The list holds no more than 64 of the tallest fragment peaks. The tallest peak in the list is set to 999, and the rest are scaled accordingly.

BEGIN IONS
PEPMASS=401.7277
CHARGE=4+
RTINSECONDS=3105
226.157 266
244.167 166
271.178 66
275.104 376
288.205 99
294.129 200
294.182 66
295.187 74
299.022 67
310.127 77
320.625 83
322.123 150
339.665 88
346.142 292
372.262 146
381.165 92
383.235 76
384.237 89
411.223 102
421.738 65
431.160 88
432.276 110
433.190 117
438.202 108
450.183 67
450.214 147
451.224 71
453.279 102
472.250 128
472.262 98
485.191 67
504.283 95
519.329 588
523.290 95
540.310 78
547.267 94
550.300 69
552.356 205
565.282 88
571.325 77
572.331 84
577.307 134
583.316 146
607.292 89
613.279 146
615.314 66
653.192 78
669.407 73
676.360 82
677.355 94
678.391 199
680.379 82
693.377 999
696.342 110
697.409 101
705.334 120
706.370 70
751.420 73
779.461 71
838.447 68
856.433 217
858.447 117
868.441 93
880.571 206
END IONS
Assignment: KDPNKLVLC[Propionamide]EVFK (confidence 90%)
Modifications: propionamide on C9 | Elemental formula: C73H122N18O20S | Share of listed intensity explained: 9% | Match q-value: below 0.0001
Fragment matches:
678.391	b6-H2O
583.316	b5
696.342	y5
438.202	b4-NH3
504.283	y4-H2O
339.665	y5-H2O^2
294.182	y2

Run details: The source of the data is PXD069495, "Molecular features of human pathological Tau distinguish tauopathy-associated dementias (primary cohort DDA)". The sample originates from Homo sapiens. Sample details: material: cerebral cortex; clinical group: Alzheimer disease; extract: sarkosyl-insoluble fraction. The digest was prepared with trypsin. Instrument for these spectra: timsTOF Pro.